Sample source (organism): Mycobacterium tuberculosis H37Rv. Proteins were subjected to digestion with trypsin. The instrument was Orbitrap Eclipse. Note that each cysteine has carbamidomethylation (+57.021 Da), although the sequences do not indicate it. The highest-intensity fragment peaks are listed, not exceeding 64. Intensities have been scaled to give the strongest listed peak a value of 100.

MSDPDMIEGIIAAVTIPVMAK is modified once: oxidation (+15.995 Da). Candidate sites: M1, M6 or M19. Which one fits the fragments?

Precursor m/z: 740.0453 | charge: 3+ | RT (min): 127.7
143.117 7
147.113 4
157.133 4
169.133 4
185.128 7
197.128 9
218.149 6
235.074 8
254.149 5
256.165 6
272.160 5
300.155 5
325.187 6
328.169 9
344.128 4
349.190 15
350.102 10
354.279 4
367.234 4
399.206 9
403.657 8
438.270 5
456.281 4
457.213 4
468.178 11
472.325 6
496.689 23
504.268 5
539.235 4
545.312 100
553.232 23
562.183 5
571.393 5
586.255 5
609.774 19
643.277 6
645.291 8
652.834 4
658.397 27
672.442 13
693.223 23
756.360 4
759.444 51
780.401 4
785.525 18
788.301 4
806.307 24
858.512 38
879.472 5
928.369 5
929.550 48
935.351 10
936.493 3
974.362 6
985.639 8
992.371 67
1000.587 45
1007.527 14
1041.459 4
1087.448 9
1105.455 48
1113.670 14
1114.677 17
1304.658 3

Modified at M1: M[Oxidation]SDPDMIEGIIAAVTIPVMAK. Localization to M1 is in line with b2 at 235.074, b3 at 350.102 and b5 at 562.183; localization to M6 is not. The ions y5 at 545.312, y7 at 759.444 and b9 at 992.371 fit M1 and not M19.

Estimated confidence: 99%
Fragment ions: 545.312 = y5; 992.371 = b9; 759.444 = y7; 929.550 = y9; 1105.455 = b10; 1000.587 = y10; 858.512 = y8; 658.397 = y6; 806.307 = b7; 693.223 = b6; 349.190 = y3; 1113.670 = y11; 350.102 = b3; 935.351 = b8; 399.206 = PVMA internal; 197.128 = PV internal; 1087.448 = b10-H2O; 328.169 = PVM internal; 235.074 = b2; 185.128 = IA internal; 218.149 = y2; 974.362 = b9-H2O; 643.277 = PDMIEG internal; 256.165 = IAA internal; 300.155 = IEG internal; 928.369 = b9-CH4SO; 586.255 = PDMIE internal; 562.183 = b5; 788.301 = b7-H2O; 1041.459 = b10-CH4SO; 457.213 = PDMI internal; 344.128 = PDM internal; 169.133 = PV-CO internal; 147.113 = y1; 157.133 = IA-CO internal
Likely also present: SALGHSVGAVGAVESILTVLALR (3+), giving 272.160 = b3; 472.325 = y4; 571.393 = y5; 672.442 = y6; 780.401 = b9; 785.525 = y7; 879.472 = b10; 936.493 = b11; 985.639 = y9; 1007.527 = b12; 1114.677 = y10